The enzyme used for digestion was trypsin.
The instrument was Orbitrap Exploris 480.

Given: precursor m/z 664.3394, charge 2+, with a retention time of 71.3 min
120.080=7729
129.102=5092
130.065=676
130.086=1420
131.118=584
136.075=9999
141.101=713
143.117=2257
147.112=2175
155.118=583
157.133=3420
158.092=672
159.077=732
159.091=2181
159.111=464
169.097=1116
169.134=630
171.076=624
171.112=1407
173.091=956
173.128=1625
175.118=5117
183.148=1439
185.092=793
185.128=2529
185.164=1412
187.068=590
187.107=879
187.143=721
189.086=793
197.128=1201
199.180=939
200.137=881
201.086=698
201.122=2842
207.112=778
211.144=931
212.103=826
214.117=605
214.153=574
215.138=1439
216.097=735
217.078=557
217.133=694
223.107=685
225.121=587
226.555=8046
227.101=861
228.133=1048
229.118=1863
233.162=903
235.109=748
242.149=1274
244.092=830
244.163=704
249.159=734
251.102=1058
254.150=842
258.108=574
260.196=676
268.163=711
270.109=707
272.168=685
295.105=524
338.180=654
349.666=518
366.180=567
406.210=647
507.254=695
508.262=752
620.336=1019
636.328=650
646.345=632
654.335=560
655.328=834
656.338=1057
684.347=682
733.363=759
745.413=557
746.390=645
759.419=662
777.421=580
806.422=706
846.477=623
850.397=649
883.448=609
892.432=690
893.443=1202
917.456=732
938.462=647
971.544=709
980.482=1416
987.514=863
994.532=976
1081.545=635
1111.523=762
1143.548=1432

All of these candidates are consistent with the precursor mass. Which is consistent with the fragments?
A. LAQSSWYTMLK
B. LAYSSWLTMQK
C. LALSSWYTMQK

It is B, LAYSSWLTMQK.

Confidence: 99%
Peak annotations: 136.075 immonium Y; 129.102 y1-18; 157.133 a2; 185.128 b2; 159.091 immonium W; 147.112 y1; 1143.548 y9; 130.086 y1-17; 980.482 y8; 893.443 y7; 620.336 y5; 655.328 precursor-18(2+); 806.422 y6; 507.254 y4; 406.210 y3